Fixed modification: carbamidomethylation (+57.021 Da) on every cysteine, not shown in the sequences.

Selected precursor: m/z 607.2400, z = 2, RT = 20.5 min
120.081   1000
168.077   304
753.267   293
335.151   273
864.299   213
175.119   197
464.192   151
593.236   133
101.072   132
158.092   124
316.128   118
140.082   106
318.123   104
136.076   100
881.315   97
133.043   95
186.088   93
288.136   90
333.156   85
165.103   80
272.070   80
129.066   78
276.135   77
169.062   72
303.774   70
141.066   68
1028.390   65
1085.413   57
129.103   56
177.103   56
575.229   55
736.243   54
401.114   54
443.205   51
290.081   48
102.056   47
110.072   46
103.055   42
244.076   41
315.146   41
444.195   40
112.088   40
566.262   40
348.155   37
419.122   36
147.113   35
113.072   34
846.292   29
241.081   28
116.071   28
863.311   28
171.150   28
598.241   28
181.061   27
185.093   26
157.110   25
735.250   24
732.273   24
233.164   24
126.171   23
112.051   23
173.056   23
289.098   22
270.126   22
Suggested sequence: QGFQCEECR
Conf.: very strong
Modifications: only the fixed ones
Monoisotopic mass: 1212.4652 Da
Intensity explained: 75%
Backbone bonds with an ion: 8 of 8
Protein: Protein kinase C, eye isozyme (inaC, P13677)
Protein positions: 98-106
Organism: Drosophila melanogaster
Stretches of unproven order: none
Fragment matches: 101.07 -> a(1); 102.06 -> imm. E; 112.09 -> imm. R-NH3; 120.08 -> imm. F; 133.04 -> imm. C(cam); 157.11 -> y(1)-H2O; 158.09 -> a(2); 168.08 -> b(2)-H2O; 169.06 -> b(2)-NH3; 175.12 -> y(1); 186.09 -> b(2); 272.07 -> CE-H2O internal; 276.14 -> FQ internal; 289.10 -> QC internal; 290.08 -> CE internal; 315.15 -> b(3)-H2O; 316.13 -> b(3)-NH3; 318.12 -> y(2)-NH3; 333.16 -> b(3); 335.15 -> y(2); 401.11 -> CEE-H2O internal; 419.12 -> CEE internal; 443.21 -> b(4)-H2O; 464.19 -> y(3); 575.23 -> y(4)-H2O; 593.24 -> y(4); 598.24 -> prec-H2O(2+); 732.27 -> b(6)-H2O; 735.25 -> y(5)-H2O; 736.24 -> y(5)-NH3; 753.27 -> y(5); 863.31 -> y(6)-H2O; 864.30 -> y(6)-NH3; 1028.39 -> y(7); 1085.41 -> y(8)

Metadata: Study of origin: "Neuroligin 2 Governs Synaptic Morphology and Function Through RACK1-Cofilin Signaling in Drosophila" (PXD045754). The biological source of the sample is Drosophila melanogaster. The proteins were cleaved with trypsin. MS instrument: Q Exactive | fragmentation: HCD.